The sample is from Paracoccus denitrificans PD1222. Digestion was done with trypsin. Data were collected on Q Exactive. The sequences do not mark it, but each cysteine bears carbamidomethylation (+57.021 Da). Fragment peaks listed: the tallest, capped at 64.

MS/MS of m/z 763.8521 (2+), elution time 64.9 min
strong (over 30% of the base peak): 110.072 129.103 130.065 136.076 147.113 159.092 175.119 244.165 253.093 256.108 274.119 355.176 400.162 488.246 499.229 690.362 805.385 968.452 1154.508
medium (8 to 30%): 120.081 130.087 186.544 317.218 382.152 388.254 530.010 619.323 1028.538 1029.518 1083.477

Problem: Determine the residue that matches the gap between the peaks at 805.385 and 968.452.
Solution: The gap equals 163.067 and corresponds to tyrosine (Y), which has a residue mass of 163.063.

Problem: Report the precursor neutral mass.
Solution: (m/z − 1.00728) × 2 = 1525.690 Da.

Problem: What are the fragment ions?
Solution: [(147.113, "y1"), (317.218, "y3"), (388.254, "y4"), (619.323, "y6"), (690.362, "y7"), (805.385, "y8"), (968.452, "y9"), (1083.477, "y10"), (1154.508, "y11"), (274.119, "b2"), (129.103, "y1-H2O"), (130.087, "y1-NH3"), (256.108, "b2-H2O"), (355.176, "b3-H2O"), (136.076, "imm. Y"), (159.092, "imm. W")]

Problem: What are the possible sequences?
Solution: WSVADYDACAAGIK - 0.99

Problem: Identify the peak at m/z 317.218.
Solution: The ion y3 accounts for m/z 317.218: the last 3 residues (GIK), charge 1+.

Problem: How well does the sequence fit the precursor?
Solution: The deviation from the calculated m/z of 763.8508 is +1.6 ppm.

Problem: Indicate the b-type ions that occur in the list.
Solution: b2.